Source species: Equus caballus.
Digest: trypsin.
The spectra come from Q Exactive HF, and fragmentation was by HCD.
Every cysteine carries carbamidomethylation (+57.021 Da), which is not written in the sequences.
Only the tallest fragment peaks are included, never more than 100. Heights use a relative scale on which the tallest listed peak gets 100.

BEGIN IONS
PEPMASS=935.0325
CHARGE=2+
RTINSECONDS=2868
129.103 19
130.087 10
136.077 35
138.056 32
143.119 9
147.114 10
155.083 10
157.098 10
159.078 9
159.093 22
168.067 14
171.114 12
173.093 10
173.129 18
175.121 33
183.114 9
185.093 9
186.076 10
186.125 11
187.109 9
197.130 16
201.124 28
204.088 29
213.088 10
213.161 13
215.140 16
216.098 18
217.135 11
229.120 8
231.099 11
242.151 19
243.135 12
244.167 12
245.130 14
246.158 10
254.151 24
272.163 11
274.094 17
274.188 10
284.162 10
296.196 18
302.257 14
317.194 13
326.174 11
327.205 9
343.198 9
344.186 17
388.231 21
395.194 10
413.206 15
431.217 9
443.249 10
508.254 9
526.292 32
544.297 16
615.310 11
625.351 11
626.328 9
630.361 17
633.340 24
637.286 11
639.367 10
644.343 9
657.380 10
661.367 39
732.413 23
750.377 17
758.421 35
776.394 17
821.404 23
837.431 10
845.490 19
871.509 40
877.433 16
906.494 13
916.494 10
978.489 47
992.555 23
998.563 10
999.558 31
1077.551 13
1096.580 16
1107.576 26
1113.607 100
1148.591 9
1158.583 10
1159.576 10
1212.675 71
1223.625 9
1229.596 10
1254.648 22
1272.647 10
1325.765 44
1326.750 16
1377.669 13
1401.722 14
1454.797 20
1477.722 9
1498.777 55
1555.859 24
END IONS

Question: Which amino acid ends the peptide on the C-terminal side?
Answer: R, that is, arginine.

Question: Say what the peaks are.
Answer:
| m/z | ion |
|---|---|
| 175.121 | y(1) +R |
| 246.158 | y(2) +A |
| 317.194 | y(3) +A |
| 388.231 | y(4) +A |
| 630.361 | y(6) +EI |
| 758.421 | y(7) +Q |
| 871.509 | y(8) +L |
| 999.558 | y(9) +Q |
| 1113.607 | y(10) +N |
| 1212.675 | y(11) +V |
| 1325.765 | y(12) +L |
| 1454.797 | y(13) +E |
| 1555.859 | y(14) +T |
| 201.124 | b(2) +LS |
| 544.297 | b(5) +ITE |
| 657.380 | b(6) +L |
| 998.563 | b(9) +VNQ |
| 1096.580 | y(10)-NH3 |
| 183.114 | b(2)-H2O |
| 296.196 | b(3)-H2O |
| 526.292 | b(5)-H2O |
| 639.367 | b(6)-H2O |
| 173.129 | a(2) |
| 326.174 | int(ITE-H2O) |
| 327.205 | int(LVN) |
| 344.186 | int(ITE) |
| 431.217 | int(SITE) |
| 443.249 | int(TELV) |

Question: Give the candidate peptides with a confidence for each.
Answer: LSITELVNQLQEIAAAR (99%)

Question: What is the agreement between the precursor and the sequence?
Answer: The calculated m/z equals 935.0256; accordingly, the error equals +7.3 ppm.

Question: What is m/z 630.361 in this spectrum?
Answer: What appears at m/z 630.361 is y(6), namely the last 6 residues (EIAAAR), charge 1+.